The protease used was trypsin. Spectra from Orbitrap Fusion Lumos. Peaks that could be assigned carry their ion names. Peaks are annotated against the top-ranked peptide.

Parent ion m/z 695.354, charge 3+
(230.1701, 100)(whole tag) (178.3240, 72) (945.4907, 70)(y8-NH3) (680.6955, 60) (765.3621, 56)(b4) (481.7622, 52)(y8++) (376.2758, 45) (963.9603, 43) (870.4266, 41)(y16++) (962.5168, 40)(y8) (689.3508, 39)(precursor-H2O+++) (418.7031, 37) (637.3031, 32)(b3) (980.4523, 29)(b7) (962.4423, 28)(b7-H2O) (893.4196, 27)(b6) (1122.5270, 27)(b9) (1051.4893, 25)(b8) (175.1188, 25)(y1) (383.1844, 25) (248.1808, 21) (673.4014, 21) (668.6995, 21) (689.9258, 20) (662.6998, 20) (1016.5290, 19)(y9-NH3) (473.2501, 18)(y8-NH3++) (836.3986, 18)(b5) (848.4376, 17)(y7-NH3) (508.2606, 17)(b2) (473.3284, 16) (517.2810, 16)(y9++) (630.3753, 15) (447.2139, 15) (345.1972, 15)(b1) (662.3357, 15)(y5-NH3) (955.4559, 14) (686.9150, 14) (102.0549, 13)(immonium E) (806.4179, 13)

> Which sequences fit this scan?
[TMT6plex]-DYEQAGSAAPSVFSRNR - almost certain, 99%

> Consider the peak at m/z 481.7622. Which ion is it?
m/z 481.7622 = y8++; the last 8 residues (PSVFSRNR), charge 2+.

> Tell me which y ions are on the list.
y1, y8, y9 and y16.